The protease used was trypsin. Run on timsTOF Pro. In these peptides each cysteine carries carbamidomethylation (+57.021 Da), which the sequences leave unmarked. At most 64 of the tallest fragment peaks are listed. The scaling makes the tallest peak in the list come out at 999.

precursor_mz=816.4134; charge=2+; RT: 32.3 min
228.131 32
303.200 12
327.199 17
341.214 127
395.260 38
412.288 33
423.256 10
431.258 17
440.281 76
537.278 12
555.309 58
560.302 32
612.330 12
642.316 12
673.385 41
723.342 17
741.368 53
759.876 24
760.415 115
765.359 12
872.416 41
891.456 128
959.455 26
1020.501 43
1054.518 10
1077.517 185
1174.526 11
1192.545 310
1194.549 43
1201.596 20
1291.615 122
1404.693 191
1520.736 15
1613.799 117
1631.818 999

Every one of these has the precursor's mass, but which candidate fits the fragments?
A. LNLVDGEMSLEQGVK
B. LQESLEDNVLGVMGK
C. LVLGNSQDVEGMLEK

Candidate A. Tally of matched b and y ions: 20 for A, 1 for B and 1 for C.

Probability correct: 99%
Annotated peaks: {"b_2": 228.131, "y_3": 303.200, "internal-NLV": 327.199, "b_3": 341.214, "a_4": 412.288, "b_4-17": 423.256, "y_4": 431.258, "b_4": 440.281, "b_5": 555.309, "y_5": 560.302, "b_6": 612.330, "y_6": 673.385, "b_7": 741.368, "y_14^2": 759.876, "y_7": 760.415, "b_8": 872.416, "y_8": 891.456, "b_9": 959.455, "y_9": 1020.501, "b_10-18": 1054.518, "y_10": 1077.517, "y_11-18": 1174.526, "y_11": 1192.545, "y_12": 1291.615, "y_13": 1404.693, "prec": 1631.818}